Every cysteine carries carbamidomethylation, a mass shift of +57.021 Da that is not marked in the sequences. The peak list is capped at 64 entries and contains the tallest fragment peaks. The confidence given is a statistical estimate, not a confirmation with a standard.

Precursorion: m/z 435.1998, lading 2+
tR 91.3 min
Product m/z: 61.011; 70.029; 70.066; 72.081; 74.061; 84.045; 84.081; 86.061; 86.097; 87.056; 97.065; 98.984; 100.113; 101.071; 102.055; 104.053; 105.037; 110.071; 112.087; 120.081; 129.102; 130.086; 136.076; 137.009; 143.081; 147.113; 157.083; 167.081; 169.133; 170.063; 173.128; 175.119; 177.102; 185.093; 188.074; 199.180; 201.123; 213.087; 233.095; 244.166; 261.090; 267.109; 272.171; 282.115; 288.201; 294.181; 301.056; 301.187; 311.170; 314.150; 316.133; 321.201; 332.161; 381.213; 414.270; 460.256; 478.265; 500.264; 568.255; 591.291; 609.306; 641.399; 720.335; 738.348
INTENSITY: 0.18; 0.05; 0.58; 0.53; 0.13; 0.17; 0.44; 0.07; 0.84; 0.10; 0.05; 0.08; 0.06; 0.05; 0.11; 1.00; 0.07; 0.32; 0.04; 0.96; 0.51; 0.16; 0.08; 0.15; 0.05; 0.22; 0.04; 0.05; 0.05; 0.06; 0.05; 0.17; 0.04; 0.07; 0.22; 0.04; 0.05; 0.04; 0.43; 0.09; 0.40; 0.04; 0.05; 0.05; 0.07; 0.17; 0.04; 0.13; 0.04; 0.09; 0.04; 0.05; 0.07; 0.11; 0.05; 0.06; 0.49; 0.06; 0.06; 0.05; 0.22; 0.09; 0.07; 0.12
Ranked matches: {"MEMPSFK": "99%"}
Calculated mass: 868.3823 Da
Mass error: +3.2 ppm
Backbone bonds with an ion: 6 of 6
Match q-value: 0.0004
Taxon: Macaca mulatta
Neutral mass: 868.385 Da
Annotated peaks: immonium P 70.066 | immonium E-H2O 84.045 | immonium K-NH3 84.081 | immonium E 102.055 | immonium M 104.053 | immonium F 120.081 | y1-H2O 129.102 | y1-NH3 130.086 | y1 147.113 | internal PS-H2O 167.081 | internal PS 185.093 | a2 233.095 | b2 261.090 | y2 294.181 | internal PSF-H2O 314.150 | internal MPS 316.133 | internal PSF 332.161 | y3 381.213 | y4-H2O 460.256 | y4 478.265 | y5-H2O 591.291 | y5 609.306 | y6-H2O 720.335 | y6 738.348

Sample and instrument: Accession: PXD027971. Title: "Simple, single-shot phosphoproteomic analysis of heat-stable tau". Species in the dataset: Macaca mulatta and Rattus norvegicus. The sample: material: dorsolateral prefrontal cortex; time: 28.6 years of age; age group: aged; extract: heat-stable fraction, total lysate (unenriched). Proteolysis was carried out with trypsin. Measurements were performed with Q Exactive as the instrument.